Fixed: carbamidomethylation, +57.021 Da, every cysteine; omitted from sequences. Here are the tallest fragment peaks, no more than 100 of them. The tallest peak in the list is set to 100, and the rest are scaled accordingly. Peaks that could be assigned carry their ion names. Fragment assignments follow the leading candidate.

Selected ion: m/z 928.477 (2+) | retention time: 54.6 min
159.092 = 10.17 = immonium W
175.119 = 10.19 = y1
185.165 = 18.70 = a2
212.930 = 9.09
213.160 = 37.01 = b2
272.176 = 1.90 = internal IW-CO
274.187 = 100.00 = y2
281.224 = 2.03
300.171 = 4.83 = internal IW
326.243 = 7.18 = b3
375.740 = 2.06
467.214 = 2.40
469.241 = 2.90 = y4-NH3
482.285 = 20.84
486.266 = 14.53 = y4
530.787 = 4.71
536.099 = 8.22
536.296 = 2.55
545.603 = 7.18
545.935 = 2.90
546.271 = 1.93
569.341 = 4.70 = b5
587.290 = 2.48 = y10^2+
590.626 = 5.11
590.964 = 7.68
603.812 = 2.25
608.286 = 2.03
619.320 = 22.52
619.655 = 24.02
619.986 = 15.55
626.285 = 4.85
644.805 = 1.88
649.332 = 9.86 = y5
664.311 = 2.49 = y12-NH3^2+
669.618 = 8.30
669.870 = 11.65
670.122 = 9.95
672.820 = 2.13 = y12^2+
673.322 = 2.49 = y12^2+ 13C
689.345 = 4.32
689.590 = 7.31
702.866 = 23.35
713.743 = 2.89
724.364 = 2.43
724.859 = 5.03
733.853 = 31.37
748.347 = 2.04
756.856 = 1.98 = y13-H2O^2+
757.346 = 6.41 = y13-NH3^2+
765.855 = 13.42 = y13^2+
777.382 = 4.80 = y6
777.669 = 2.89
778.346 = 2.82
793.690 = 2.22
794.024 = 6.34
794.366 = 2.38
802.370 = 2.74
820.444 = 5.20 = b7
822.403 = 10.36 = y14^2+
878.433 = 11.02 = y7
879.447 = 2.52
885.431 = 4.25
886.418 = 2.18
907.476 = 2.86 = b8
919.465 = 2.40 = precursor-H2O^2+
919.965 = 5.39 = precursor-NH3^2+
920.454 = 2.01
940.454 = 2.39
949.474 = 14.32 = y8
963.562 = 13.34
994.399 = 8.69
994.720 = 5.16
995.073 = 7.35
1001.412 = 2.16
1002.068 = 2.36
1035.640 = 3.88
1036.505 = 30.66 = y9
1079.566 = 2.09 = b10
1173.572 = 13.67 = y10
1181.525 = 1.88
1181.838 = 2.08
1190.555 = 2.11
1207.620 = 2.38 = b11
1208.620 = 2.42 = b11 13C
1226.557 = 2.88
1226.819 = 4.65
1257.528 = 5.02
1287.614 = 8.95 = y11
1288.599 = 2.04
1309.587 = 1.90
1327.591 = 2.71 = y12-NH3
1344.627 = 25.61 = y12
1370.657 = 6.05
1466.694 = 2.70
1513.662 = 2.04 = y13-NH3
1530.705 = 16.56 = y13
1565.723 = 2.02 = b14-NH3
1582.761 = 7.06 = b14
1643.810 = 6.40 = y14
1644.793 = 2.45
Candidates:
1. VIIWGNHSATQYPDVR	almost certain
PTMs: none | Theoretical neutral mass: 1854.9377 Da | Matched intensity: 54% | Bond coverage: 13 of 15 | Neutral mass: 1854.939 Da

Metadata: Species: Dreissena polymorpha. Digested with trypsin. Instrument used: Q Exactive HF.